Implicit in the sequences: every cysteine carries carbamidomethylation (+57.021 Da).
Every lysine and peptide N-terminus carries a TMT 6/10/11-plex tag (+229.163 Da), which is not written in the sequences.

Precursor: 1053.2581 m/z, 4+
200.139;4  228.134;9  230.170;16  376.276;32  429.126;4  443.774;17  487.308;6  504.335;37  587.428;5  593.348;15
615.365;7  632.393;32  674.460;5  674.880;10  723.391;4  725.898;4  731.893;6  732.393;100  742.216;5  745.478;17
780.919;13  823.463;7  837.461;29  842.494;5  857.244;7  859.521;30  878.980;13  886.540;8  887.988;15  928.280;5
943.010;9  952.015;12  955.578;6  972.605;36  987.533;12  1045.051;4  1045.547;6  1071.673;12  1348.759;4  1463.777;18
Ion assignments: y1 +K at 376.276; y2 +Q at 504.335; y3 +Q at 632.393; y4 +L at 745.478; y5 +N at 859.521; y6 +L at 972.605; y7 +V at 1071.673; b1 +K at 587.428; b2 +S at 674.460; b4 +PD at 886.540; b4++ at 443.774; b7++ +LGE at 593.348; b8 +Y at 1348.759; b8++ at 674.880; b9 +D at 1463.777; b9++ at 732.393; b10++ +P at 780.919; b11++ +L at 837.461; b12++ +T at 887.988; b13++ +Q at 952.015; b14++ +A at 987.533; b15++ +D at 1045.051; y2-NH3 at 487.308; y3-NH3 at 615.365; y5-NH3 at 842.494; y6-NH3 at 955.578; b9-H2O++ at 723.391; b12-H2O++ at 878.980; b13-H2O++ at 943.010; internal LN-CO at 200.139; internal LN at 228.134; cleaved tag at 230.170; b15++ isotope at 1045.547
Assignment: KSPDLGEYDPLTQADS(ph)DES(ph)EDDLVLNLQQK
How sure: secure, 98%
Share of listed intensity explained: 94%
Taxon: Rattus norvegicus
Order taken from the database: P3-D4, L5-E7, S16-L23

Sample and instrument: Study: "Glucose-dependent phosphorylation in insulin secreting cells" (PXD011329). The sample under study is from Rattus norvegicus. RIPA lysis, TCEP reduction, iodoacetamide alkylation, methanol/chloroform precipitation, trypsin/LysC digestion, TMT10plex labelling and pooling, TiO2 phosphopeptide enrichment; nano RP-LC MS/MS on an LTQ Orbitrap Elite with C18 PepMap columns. Sample details: strain: INS-1E; material: cell lysate; medium: Krebs-Ringer bicarbonate HEPES buffer; extract: TiO2 phosphopeptide-enriched; multiplexed conditions: high glucose 16.7 mM and low glucose 2.5 mM at 5, 30 and 60 min. Enzyme: trypsin. What were the spectra measured on? LTQ Orbitrap Elite.